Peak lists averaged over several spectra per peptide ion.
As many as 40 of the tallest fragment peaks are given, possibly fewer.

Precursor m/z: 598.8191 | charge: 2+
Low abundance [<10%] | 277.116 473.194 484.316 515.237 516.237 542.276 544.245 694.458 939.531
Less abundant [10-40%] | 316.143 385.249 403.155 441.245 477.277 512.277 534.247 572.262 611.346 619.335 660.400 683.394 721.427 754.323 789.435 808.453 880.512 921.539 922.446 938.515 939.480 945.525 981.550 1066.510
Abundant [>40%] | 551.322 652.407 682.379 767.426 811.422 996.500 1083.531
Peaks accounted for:
ion	m/z
y3	441.25
y4	512.28
b5	515.24
y10++	542.28
y5	611.35
y6	682.38
y6 13C	683.39
y7	811.42
y8-NH3	922.45
y8	939.48
y9	996.50
y10-NH3	1066.51
y10	1083.53
Leading candidate: ISGQEAVAFFK
Assignment confidence: 0.99
Mods: none
Elemental formula: C56H85N13O16
Matched intensity: 37%
Cleavages seen: 8 of 10
Order not fixed by the main ion series: F9-K11

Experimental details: The origin of the sample is Zea mays. Fragmentation by CID.